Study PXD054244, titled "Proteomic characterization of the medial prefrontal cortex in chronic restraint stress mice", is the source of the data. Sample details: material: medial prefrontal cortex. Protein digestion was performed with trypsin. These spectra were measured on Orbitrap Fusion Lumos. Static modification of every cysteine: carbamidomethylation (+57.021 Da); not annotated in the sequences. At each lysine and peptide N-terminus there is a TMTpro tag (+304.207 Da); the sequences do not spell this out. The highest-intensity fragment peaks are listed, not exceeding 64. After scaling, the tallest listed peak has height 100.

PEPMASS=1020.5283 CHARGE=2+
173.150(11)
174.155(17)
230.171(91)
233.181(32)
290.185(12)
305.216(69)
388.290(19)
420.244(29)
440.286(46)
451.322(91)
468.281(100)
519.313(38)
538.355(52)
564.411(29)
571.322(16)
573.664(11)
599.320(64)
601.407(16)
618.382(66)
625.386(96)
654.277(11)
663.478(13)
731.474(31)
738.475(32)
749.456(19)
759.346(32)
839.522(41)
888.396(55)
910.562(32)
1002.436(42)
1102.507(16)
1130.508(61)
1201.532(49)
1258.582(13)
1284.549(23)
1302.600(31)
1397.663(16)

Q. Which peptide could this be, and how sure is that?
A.
#1 YMCENQATISSK, probability 0.99

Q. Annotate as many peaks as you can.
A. y1 = 451.32, y2 = 538.36, y3 = 625.39, y4 = 738.48, y5 = 839.52, y6 = 910.56, b1 = 468.28, b2 = 599.32, b3 = 759.35, b4 = 888.40, b5 = 1002.44, b6 = 1130.51, b7 = 1201.53, b8 = 1302.60, b8-H2O = 1284.55, b9-H2O = 1397.66, a1 = 440.29, a2 = 571.32, a6 = 1102.51, intact tag = 305.22

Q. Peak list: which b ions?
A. b1, b2, b3, b4, b5, b6, b7 and b8.

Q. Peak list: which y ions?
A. y1, y2, y3, y4, y5 and y6.